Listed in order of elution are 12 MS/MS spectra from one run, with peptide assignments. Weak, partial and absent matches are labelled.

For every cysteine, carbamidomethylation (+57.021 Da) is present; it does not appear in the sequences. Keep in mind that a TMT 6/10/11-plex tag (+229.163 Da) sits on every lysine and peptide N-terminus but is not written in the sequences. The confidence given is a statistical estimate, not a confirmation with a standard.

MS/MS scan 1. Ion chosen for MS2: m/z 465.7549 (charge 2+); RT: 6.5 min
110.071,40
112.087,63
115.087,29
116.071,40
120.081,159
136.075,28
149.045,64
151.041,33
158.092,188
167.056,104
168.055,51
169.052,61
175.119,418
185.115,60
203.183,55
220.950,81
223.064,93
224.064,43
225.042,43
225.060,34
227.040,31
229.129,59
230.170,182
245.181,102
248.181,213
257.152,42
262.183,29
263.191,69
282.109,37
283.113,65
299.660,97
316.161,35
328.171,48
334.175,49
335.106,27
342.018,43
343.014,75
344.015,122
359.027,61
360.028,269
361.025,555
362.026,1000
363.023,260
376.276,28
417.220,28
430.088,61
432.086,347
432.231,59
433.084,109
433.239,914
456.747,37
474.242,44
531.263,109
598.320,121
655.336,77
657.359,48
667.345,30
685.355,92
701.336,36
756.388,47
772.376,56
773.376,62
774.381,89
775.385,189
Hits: no reliable match
Measured neutral mass: 929.495 Da

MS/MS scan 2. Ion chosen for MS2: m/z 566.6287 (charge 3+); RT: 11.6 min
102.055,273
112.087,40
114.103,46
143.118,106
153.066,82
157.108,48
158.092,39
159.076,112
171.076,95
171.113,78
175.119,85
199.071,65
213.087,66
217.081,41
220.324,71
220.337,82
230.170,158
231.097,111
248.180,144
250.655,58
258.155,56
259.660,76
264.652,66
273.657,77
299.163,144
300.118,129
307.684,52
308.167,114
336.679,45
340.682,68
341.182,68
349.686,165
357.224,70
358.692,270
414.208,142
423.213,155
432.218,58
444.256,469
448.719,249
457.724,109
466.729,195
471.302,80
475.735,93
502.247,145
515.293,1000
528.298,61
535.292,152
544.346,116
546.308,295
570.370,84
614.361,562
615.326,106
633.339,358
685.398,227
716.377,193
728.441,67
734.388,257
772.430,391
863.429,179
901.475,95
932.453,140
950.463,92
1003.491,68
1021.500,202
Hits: no peptide assigned
Measured neutral mass: 1696.864 Da

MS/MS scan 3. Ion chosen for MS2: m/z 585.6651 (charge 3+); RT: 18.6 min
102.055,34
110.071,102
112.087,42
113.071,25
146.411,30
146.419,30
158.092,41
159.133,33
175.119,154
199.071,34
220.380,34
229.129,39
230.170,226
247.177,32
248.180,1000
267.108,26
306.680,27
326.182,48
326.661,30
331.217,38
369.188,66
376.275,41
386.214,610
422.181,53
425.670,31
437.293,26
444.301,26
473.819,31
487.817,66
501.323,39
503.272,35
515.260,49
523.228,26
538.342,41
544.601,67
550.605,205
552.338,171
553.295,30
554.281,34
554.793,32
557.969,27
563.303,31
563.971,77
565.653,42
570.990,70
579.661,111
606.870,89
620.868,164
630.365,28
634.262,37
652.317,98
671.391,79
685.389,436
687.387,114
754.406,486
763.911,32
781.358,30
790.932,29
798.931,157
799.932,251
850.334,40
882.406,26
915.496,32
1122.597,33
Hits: no reliable match
Measured neutral mass: 1753.973 Da

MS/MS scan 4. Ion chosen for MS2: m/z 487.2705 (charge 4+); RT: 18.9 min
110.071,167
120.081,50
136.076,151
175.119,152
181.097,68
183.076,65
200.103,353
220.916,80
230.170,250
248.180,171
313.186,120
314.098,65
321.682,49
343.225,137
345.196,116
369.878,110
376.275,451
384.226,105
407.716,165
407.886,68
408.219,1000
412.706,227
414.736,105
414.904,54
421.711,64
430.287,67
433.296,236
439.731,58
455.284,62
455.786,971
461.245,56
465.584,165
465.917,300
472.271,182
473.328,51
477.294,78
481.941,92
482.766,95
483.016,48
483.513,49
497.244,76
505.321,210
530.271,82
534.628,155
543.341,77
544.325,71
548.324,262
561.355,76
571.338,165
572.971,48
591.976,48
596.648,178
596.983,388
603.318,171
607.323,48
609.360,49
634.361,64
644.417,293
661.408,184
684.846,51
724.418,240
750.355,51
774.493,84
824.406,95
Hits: not identified
Measured neutral mass: 1945.053 Da

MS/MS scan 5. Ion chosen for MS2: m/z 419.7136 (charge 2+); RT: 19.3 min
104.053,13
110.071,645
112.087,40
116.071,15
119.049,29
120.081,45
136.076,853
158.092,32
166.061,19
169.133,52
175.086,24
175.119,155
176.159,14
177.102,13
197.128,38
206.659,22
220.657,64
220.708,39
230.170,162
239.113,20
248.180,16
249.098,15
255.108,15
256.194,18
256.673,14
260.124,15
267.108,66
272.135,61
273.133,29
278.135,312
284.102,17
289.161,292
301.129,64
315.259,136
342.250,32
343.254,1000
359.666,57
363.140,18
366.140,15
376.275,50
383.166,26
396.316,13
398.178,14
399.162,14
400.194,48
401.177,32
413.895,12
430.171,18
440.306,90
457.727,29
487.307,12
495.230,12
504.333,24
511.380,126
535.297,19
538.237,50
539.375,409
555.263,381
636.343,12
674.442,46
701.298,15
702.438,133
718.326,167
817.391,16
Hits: unknown
Measured neutral mass: 837.413 Da
Several fragments fit a peptide of similar m/z: IPVYHENR [z=3] - y1 175.12, y2 289.16, b2 440.31, b3 539.38, y4 555.26, b4 702.44, y5 718.33, y6 817.39

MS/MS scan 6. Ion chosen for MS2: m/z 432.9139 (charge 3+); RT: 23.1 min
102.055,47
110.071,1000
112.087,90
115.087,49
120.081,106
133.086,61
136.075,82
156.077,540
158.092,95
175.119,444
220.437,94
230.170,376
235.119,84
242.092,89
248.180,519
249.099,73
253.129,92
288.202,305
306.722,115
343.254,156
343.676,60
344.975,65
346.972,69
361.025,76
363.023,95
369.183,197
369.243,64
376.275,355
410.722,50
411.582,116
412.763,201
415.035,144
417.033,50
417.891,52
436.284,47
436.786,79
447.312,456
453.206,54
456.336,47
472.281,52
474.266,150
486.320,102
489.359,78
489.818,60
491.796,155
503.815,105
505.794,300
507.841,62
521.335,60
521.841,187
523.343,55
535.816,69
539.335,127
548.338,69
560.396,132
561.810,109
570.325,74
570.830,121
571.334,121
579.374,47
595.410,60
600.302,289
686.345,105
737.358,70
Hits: no reliable match
Measured neutral mass: 1295.720 Da

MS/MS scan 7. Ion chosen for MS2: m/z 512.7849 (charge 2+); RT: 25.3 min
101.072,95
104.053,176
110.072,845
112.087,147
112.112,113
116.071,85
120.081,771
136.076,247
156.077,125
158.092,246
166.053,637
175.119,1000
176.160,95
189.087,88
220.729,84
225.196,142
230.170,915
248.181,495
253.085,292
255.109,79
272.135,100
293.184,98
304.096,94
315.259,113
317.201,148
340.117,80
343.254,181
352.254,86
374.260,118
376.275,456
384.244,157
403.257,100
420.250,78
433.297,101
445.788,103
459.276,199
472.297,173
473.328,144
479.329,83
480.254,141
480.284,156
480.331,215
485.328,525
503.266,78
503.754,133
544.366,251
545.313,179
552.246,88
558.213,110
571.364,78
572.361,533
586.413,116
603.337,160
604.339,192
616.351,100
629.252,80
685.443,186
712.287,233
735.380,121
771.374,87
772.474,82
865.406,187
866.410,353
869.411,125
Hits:
  ISDAFSR, 55%
  something unlisted, 45%
Measured neutral mass: 1023.555 Da
Labelled peaks:
| m/z | ion |
|---|---|
| 112.09 | imm R-NH3 |
| 120.08 | imm F |
| 158.09 | y1-NH3 |
| 175.12 | y1 |
| 230.17 | cleaved tag |
| 315.26 | a1 |
| 343.25 | b1 |
| 480.25 | y4 |
| 545.31 | b3 |
| 616.35 | b4 |

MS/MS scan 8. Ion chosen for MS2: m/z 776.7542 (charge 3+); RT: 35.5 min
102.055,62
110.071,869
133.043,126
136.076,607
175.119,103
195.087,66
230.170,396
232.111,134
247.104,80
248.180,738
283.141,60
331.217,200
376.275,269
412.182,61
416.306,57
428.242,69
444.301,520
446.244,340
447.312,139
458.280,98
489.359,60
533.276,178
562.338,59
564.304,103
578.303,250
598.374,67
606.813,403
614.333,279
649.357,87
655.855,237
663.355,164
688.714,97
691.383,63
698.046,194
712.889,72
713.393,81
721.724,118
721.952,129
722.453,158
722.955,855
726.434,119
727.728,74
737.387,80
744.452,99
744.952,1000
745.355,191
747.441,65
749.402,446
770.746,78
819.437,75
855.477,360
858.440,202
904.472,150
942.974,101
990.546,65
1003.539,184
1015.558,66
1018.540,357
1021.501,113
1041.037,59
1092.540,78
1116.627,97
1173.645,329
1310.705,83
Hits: none found
Measured neutral mass: 2327.241 Da

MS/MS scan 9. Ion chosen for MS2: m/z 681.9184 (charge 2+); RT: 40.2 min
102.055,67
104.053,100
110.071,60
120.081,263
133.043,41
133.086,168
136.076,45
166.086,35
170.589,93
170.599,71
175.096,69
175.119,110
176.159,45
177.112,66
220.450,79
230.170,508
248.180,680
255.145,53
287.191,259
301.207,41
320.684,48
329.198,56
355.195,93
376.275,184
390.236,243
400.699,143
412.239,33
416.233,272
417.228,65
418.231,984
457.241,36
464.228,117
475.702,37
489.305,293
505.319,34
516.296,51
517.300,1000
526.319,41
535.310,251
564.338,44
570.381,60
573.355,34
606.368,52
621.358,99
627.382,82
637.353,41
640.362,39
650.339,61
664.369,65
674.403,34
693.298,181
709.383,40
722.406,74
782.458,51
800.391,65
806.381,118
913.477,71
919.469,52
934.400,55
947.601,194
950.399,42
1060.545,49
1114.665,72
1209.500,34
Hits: no reliable match
Measured neutral mass: 1361.822 Da

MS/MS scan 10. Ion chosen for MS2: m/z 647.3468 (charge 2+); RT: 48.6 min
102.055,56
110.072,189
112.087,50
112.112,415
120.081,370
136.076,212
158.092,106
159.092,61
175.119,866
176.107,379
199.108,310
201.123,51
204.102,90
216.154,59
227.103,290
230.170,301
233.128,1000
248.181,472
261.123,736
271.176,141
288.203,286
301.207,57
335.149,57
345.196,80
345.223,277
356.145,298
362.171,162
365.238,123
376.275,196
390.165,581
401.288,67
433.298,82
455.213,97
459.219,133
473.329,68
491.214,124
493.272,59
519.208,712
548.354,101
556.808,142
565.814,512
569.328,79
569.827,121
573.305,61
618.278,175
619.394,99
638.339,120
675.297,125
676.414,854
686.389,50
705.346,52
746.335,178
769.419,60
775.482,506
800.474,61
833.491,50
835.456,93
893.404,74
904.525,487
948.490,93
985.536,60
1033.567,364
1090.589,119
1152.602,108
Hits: unknown
Measured neutral mass: 1292.679 Da

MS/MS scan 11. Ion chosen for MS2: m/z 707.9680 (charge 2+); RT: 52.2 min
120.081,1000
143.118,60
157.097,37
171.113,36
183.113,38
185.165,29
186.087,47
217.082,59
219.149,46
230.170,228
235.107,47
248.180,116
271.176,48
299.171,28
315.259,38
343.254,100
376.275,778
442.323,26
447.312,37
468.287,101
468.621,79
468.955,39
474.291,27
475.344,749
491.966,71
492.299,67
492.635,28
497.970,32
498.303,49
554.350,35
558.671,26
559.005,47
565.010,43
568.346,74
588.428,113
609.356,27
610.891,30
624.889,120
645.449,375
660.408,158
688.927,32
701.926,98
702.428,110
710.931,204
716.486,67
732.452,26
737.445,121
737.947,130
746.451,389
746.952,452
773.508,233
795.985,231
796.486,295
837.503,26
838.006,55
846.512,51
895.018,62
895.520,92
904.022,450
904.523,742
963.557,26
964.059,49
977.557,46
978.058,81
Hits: no confident match
Measured neutral mass: 1413.921 Da

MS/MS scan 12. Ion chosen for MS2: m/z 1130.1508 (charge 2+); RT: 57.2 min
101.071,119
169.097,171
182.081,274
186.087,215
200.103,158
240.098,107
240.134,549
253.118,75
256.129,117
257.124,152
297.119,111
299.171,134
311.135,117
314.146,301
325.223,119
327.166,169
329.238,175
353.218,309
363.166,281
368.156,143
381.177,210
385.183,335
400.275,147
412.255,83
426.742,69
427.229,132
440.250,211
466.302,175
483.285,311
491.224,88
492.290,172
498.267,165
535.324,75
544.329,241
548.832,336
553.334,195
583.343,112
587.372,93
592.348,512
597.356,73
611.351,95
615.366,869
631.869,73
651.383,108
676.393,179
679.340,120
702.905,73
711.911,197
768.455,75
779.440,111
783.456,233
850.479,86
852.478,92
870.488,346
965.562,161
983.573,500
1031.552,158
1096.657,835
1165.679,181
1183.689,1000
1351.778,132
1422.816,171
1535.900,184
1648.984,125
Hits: none found
Measured neutral mass: 2258.287 Da

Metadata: In terms of species, the sample is from Oceanidesulfovibrio marinus. A sulfate-reducing bacterium isolated from deep-sea cold seep sediment was grown in sulfate-reducing medium with different added sulfur sources (sulfate, thiosulfate, sulfite, sulfide) or incubated in situ at a cold seep versus the laboratory, and its proteome was compared by TMT-labelled quantitative proteomics. The runs are high-pH reverse-phase fractions of a pooled TMT-labelled peptide mixture. Conditions of this sample: run type: fraction series; strain: CS1; material: cells. Protein cleavage by trypsin. Fragmentation was carried out by HCD, with Q Exactive Plus as the instrument.